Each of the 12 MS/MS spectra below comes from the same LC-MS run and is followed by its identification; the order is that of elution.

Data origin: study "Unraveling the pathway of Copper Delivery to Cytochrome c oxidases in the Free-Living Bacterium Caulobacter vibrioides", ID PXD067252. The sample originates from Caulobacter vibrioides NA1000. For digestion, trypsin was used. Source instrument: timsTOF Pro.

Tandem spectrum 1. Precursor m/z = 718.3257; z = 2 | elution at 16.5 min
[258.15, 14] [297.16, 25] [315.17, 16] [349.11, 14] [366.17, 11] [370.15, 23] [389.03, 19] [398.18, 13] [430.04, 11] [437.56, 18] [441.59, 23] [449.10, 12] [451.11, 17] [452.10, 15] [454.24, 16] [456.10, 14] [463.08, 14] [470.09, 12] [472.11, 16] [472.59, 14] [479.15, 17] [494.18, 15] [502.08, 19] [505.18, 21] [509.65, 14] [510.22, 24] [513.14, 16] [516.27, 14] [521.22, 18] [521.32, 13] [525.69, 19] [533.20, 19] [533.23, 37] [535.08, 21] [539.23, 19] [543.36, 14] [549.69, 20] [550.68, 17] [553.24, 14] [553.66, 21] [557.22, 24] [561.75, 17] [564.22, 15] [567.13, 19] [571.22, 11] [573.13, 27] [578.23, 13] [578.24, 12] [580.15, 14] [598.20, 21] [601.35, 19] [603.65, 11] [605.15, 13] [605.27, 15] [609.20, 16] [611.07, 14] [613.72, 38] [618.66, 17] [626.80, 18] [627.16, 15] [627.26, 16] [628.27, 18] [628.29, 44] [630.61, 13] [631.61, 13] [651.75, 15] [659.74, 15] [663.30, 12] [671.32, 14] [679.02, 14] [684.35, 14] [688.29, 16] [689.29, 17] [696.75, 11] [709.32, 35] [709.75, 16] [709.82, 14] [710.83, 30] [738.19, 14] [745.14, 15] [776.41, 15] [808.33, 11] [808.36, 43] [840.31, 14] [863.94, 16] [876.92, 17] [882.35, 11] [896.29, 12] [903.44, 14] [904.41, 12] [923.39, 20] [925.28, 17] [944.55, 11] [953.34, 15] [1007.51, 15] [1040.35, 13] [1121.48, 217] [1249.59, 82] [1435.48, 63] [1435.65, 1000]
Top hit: GEKPTDFQGEDGR, 90%
PTMs: none; Calculated monoisotopic mass: 1434.6375 Da; Backbone bonds with an ion: 5 of 12; Residues the ladder does not order: G1-E2, P4-T5, F7-Q8, G9-R13
Fragment ions: b3-H2O 297.16; b3 315.17; y5 533.23; b6 628.29; precursor-H2O++ 709.32; precursor-NH3++ 709.82; y7 808.36; b8 903.44; y8 923.39; y10 1121.48; y11 1249.59; precursor 1435.65

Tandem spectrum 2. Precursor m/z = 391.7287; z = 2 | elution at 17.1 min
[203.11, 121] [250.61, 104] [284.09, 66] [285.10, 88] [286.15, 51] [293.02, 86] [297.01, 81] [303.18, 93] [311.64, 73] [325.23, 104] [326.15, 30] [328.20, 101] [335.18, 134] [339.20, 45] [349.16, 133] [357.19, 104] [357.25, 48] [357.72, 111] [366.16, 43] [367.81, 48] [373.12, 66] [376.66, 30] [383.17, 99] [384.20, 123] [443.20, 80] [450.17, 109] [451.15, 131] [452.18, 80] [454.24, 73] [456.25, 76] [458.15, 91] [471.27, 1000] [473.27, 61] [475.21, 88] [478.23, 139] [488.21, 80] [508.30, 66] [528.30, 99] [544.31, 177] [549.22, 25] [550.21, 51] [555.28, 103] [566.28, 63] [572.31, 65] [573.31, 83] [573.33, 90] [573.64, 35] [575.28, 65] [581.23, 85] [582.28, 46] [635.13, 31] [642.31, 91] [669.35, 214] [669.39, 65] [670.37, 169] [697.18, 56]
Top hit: IPTPAQR, 90%
PTMs: none; Calculated monoisotopic mass: 781.4446 Da; Backbone bonds with an ion: 3 of 6; Residues the ladder does not order: I1-P2, P4-A5, Q6-R7
Fragment ions: y2-NH3 286.15; y2 303.18; y3-NH3 357.19; y4-NH3 454.24; y4 471.27; y5-NH3 555.28; y5 572.31

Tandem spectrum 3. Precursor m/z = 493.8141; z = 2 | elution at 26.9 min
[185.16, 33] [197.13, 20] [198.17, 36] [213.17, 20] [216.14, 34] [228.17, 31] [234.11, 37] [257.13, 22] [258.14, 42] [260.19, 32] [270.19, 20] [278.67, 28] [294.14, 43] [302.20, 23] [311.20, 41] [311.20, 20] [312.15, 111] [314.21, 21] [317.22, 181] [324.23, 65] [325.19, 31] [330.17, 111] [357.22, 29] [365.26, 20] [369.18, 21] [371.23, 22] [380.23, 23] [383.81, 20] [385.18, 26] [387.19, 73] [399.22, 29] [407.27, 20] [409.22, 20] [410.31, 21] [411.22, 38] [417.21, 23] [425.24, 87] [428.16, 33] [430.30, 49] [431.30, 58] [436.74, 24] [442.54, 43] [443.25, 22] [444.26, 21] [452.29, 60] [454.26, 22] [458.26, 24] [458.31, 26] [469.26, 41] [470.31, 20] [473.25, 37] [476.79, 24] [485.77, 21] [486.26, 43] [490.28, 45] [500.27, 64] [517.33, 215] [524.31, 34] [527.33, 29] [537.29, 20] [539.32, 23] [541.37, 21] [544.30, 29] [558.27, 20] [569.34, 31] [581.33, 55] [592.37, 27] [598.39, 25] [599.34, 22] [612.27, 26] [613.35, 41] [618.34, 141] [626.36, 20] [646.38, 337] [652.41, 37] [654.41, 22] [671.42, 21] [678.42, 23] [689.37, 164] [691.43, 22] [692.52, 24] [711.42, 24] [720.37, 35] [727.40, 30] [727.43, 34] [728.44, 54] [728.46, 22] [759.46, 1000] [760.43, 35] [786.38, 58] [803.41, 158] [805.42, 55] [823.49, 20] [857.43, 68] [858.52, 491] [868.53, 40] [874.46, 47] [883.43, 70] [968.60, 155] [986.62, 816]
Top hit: KVLESIGLK, 99%
PTMs: none; Calculated monoisotopic mass: 985.6172 Da; Backbone bonds with an ion: 7 of 8; Residues the ladder does not order: L8-K9
Fragment ions: b2 228.17; internal LES-H2O 312.15; y3 317.22; b3-NH3 324.23; internal LES 330.17; y7-H2O++ 371.23; y7++ 380.23; internal ESIG 387.19; y4 430.30; internal LESI 443.25; b4-H2O 452.29; b4 470.31; y5 517.33; b5-H2O 539.32; y6 646.38; b6-H2O 652.41; b7 727.43; y7 759.46; b8-NH3 823.49; y8 858.52; precursor 986.62
Likely interfering peptide: LANAGAMLAR/2 at m/z 494.27, with y4 490.28; y6 618.34; y7 689.37; y8 803.41; y9 874.46

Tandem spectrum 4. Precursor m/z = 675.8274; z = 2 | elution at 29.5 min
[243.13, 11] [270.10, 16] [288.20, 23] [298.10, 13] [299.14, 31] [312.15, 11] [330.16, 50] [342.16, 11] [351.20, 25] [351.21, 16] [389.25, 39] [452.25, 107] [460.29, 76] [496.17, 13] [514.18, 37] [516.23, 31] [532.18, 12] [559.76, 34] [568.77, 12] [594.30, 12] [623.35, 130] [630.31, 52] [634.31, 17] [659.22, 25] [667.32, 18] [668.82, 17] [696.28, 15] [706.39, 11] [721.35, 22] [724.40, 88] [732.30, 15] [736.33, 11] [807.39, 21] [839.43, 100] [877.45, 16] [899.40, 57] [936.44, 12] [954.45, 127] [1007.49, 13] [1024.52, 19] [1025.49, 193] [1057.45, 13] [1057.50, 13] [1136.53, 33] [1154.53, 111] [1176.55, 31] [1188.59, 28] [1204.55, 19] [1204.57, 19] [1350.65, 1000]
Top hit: YYFRPGDTGFK, 90%
PTMs: none; Calculated monoisotopic mass: 1349.6404 Da; Backbone bonds with an ion: 7 of 10; Residues the ladder does not order: P5-D7, G9-F10
Fragment ions: a2 299.14; y3 351.21; y4 452.25; y10++ 594.30; b4 630.31; precursor-NH3++ 667.32; y7 721.35; y8 877.45; b7 899.40; y9-NH3 1007.49; y9 1024.52; a10 1176.55; b10 1204.55; precursor 1350.65

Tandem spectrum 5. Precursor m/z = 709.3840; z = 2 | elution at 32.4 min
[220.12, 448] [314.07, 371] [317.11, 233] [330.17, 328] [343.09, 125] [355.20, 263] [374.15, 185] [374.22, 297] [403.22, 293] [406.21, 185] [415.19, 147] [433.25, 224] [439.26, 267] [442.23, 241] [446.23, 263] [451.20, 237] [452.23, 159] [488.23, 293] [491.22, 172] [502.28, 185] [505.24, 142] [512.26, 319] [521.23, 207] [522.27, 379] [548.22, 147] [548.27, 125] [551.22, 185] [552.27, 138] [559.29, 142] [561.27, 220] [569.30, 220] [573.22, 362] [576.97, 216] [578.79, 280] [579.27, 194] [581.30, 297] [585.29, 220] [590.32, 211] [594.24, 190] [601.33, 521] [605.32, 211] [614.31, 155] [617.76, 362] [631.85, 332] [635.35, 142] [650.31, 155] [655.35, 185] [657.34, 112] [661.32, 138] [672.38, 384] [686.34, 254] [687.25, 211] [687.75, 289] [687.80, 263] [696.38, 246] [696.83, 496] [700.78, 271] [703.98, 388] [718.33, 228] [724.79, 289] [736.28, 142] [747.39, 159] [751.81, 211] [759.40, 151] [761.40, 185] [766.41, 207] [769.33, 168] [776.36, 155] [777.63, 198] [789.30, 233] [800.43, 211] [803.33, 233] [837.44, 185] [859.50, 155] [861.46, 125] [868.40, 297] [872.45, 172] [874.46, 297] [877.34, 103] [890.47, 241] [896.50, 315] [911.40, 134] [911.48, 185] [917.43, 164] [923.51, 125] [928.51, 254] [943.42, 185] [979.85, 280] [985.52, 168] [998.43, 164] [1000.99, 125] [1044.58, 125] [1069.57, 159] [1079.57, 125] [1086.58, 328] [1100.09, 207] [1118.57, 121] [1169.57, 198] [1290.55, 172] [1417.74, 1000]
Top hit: AFITGGAQGLGAAAGR, 90%
PTMs: none; Calculated monoisotopic mass: 1416.7474 Da; Backbone bonds with an ion: 7 of 15; Residues the ladder does not order: A1-I3, G6-A7, G9-L10, G11-A12, A13-R16
Fragment ions: y4 374.22; b4 433.25; y6 502.28; y8-NH3 655.35; y8 672.38; y9 800.43; y11-NH3 911.48; y11 928.51; y12 985.52; y13-NH3 1069.57; y13 1086.58

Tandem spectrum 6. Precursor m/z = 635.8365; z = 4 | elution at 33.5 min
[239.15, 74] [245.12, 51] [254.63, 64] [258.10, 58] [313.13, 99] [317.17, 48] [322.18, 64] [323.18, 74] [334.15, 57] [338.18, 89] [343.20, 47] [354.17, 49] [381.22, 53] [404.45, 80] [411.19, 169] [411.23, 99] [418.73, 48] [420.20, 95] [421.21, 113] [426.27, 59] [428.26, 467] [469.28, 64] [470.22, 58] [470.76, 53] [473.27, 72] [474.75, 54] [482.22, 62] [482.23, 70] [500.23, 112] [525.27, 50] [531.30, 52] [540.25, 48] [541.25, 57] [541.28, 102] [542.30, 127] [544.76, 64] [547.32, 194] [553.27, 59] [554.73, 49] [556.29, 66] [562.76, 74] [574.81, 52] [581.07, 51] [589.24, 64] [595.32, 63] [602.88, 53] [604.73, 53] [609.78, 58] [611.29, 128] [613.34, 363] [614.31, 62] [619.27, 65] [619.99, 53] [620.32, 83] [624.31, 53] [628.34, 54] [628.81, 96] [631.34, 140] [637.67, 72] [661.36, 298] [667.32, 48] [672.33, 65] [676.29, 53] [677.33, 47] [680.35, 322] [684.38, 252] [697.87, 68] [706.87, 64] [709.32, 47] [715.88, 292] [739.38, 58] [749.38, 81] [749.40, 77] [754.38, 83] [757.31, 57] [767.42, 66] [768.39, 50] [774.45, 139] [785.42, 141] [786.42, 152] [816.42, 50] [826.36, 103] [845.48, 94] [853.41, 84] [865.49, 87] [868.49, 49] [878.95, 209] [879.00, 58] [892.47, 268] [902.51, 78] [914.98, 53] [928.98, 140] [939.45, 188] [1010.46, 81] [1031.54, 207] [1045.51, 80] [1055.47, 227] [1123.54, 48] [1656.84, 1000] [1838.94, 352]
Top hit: VRADSFTLTRPDAPEVTAANPGVR, 90%
PTMs: none; Calculated monoisotopic mass: 2539.3143 Da; Backbone bonds with an ion: 8 of 23; Residues the ladder does not order: V1-D12, P14-E15, P21-R24
Fragment ions: b2-NH3 239.15; internal VTAA 343.20; y4-NH3 411.23; y4 428.26; y5-NH3 525.27; y5 542.30; y6 613.34; precursor-H2O++++ 631.34; b12++ 680.35; y7 684.38; b13-H2O++ 706.87; b13++ 715.88; y8-H2O 767.42; y8 785.42; b17++ 928.98; b15 1656.84; b17-H2O 1838.94

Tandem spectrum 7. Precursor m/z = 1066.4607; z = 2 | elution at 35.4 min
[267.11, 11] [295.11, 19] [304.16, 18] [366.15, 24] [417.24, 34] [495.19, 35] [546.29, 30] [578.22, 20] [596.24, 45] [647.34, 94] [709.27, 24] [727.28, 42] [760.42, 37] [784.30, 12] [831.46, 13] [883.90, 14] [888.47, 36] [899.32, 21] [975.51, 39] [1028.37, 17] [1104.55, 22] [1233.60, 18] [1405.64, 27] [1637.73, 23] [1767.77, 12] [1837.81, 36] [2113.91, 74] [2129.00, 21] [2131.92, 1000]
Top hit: YMAETMGDEESGAITEIER, 99%
PTMs: none; Calculated monoisotopic mass: 2130.9086 Da; Backbone bonds with an ion: 16 of 18; Residues the ladder does not order: Y1-M2, E18-R19
Fragment ions: a2 267.11; b2 295.11; y2 304.16; b3 366.15; y3 417.24; b4 495.19; y4 546.29; b5-H2O 578.22; b5 596.24; y5 647.34; b6-H2O 709.27; b6 727.28; y6 760.42; b7 784.30; y7 831.46; y16++ 883.90; y8 888.47; b8 899.32; y9 975.51; b9 1028.37; y10 1104.55; y11 1233.60; y13 1405.64; y15 1637.73; y17 1837.81; precursor 2131.92

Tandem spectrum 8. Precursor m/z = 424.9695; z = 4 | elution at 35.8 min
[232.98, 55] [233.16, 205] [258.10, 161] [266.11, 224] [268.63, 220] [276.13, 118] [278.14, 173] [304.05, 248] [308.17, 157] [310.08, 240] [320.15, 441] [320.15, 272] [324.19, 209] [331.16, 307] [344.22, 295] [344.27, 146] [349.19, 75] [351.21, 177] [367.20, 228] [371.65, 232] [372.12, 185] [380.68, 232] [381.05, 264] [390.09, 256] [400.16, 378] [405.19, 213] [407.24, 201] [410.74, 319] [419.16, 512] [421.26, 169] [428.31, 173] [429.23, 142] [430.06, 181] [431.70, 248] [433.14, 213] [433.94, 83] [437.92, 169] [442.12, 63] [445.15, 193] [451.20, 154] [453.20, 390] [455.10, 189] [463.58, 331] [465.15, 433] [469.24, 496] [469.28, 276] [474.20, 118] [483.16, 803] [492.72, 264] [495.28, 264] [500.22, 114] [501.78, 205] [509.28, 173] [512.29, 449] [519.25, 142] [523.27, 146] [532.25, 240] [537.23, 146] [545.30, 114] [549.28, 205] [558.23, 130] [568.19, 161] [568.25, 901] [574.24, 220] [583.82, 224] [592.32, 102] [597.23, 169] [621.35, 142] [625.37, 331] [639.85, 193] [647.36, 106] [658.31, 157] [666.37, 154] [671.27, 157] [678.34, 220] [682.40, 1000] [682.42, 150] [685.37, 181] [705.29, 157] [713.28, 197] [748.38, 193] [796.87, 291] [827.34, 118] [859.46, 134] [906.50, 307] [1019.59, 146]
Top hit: AAMEQFLSHGLHVTR, 90%
PTMs: none; Calculated monoisotopic mass: 1695.8515 Da; Backbone bonds with an ion: 6 of 14; Residues the ladder does not order: A1-Q5, S8-H9, H12-R15
Fragment ions: y4-NH3 495.28; y9-NH3++ 501.78; y4 512.29; y10++ 583.82; y5 625.37; y6 682.40; y8 906.50; y9 1019.59

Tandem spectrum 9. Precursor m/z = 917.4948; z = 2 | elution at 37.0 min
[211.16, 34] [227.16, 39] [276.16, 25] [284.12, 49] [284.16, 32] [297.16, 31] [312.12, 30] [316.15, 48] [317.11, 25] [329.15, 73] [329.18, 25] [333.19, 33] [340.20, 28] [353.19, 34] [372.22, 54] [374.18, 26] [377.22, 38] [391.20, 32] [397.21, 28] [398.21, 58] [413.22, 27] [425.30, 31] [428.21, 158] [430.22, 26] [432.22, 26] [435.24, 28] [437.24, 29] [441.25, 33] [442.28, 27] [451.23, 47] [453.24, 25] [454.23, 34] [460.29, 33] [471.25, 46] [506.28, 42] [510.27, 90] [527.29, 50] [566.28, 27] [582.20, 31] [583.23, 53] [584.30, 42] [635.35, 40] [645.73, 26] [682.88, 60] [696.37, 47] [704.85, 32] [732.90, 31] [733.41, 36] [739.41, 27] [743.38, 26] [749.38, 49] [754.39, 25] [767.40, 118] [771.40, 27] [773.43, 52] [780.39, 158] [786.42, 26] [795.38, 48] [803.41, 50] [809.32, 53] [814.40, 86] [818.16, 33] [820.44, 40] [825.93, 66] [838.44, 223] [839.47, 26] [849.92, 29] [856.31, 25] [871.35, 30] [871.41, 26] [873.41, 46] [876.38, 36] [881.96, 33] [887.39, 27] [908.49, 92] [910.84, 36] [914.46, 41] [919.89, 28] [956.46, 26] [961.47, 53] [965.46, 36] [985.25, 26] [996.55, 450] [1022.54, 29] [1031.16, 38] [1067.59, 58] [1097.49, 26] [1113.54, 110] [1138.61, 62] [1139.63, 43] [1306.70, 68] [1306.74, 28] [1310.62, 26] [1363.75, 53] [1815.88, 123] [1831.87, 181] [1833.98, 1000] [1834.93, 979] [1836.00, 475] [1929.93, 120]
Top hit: ALGQTGPAAAPPNLDALTR, 99%
PTMs: none; Calculated monoisotopic mass: 1832.9745 Da; Backbone bonds with an ion: 9 of 18; Residues the ladder does not order: L2-Q4, P7-A8, P11-D15, A16-L17, T18-R19
Fragment ions: y2 276.16; internal GPAA 297.16; b4-NH3 353.19; y3-NH3 372.22; y4-H2O 442.28; b5-H2O 453.24; b5-NH3 454.23; y4 460.29; b5 471.25; b6-H2O 510.27; b8 696.37; y15++ 732.90; a9 739.41; b9-H2O 749.38; b9 767.40; b10-H2O 820.44; b10 838.44; y18++ 881.96; precursor-H2O++ 908.49; y9 996.55; y10 1067.59; y11 1138.61; y13 1306.70; y14 1363.75; precursor 1833.98
Likely interfering peptide: NDVVVTDQELTDAIM(+15.99)R/2 at m/z 917.95, with b3 329.15; b4 428.21; y4 506.28; b10 1113.54

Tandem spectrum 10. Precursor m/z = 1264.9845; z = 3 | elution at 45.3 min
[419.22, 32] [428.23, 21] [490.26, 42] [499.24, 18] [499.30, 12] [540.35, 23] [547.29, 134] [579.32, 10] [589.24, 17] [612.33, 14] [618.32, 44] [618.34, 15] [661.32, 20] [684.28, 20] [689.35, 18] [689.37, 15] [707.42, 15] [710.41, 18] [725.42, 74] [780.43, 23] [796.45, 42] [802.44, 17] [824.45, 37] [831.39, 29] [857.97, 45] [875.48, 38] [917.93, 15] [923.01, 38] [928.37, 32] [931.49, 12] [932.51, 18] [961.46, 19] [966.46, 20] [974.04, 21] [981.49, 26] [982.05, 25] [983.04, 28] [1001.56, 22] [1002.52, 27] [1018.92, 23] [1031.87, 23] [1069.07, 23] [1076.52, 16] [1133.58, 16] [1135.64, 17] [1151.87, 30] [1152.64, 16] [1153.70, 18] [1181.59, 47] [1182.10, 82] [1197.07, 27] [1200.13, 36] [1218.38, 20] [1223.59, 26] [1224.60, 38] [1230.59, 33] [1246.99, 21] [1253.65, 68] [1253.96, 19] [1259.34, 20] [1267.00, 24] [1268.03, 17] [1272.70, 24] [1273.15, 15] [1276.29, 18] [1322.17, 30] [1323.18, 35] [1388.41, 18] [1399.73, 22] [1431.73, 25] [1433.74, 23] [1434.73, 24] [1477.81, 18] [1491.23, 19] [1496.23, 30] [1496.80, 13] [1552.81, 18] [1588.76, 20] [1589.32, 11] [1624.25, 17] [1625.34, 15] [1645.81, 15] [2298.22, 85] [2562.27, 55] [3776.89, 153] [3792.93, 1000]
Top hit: AQGLELIAEARPVEGLTITGNYTYTEAELAAGANTGK, 90%
PTMs: none; Calculated monoisotopic mass: 3791.9218 Da; Backbone bonds with an ion: 17 of 36; Residues the ladder does not order: A1-L6, A10-R11, P12-E14, G15-L16, T17-I18, G20-E26, N34-K37
Fragment ions: y4 419.22; internal AEAR 428.23; y5 490.26; y6 547.29; b6 612.33; y7 618.32; y14-H2O++ 689.35; y8 689.37; b7-H2O 707.42; b7 725.42; b8 796.45; y9 802.44; b16++ 824.45; b18-NH3++ 923.01; y10 931.49; y19++ 966.46; b19++ 982.05; b20-H2O++ 1001.56; y11 1002.52; b11 1152.64; b25-NH3++ 1323.18; b27++ 1431.73; y28++ 1434.73; b14 1477.81; b28++ 1496.23; b29++ 1552.81; precursor 3792.93

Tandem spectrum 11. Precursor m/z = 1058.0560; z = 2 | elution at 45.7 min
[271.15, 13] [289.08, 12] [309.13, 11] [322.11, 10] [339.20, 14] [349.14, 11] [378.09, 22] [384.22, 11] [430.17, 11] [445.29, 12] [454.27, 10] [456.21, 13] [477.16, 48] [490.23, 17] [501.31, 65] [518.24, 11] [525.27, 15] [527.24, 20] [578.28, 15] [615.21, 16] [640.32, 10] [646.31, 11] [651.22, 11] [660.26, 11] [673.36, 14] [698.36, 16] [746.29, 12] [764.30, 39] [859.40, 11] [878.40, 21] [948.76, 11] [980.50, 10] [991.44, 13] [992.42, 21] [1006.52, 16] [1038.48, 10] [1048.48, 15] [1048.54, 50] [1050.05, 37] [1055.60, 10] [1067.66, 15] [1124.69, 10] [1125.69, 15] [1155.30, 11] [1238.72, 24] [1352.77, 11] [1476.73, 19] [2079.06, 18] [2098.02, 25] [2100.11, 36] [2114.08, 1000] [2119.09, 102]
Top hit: C(+57.02)C(+57.02)GVSSILNGPATLAIGGVLR, 90%
PTMs: carbamidomethylation on C1 and carbamidomethylation on C2; Calculated monoisotopic mass: 2114.0976 Da; Backbone bonds with an ion: 8 of 20; Residues the ladder does not order: C1-G3, P11-I16, G17-R21
Fragment ions: b3 378.09; b4 477.16; y5 501.31; b6 651.22; b7-H2O 746.29; b7 764.30; b8-H2O 859.40; b9 991.44; y11 1067.66; y12 1124.69; y13 1238.72

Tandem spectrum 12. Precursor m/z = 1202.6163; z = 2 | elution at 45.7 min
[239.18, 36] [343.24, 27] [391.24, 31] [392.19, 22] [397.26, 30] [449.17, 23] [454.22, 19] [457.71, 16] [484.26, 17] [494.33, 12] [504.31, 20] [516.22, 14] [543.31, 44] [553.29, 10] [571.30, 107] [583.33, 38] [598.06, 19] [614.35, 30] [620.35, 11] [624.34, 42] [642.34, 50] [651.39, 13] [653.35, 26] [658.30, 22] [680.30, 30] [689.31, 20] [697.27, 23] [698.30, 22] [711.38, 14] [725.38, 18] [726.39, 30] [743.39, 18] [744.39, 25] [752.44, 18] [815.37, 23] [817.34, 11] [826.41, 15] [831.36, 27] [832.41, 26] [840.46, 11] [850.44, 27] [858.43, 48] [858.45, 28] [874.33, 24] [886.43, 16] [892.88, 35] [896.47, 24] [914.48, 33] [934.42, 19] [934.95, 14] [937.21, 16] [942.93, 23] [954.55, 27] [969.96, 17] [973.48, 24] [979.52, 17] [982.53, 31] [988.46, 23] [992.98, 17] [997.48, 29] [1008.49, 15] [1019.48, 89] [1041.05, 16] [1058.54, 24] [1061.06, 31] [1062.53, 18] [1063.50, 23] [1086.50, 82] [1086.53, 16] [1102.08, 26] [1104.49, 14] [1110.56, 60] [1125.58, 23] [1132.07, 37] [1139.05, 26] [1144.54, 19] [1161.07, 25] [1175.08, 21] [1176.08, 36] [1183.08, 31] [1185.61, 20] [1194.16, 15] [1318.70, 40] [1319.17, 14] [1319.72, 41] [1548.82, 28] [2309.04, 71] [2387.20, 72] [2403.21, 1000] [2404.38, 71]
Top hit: IGTAEVATDPMPPSVADTFIMLK, 90%
PTMs: none; Calculated monoisotopic mass: 2403.2066 Da; Backbone bonds with an ion: 10 of 22; Residues the ladder does not order: I1-V6, P12-D17, M21-K23
Fragment ions: y3 391.24; b5-H2O 454.22; y4 504.31; a6 543.31; b6-H2O 553.29; b6 571.30; a7 614.35; b7-H2O 624.34; b7 642.34; y5 651.39; y13++ 725.38; b8 743.39; y6 752.44; y7-NH3 850.44; b9 858.43; y20-NH3++ 1058.54; b11 1086.50; y12 1318.70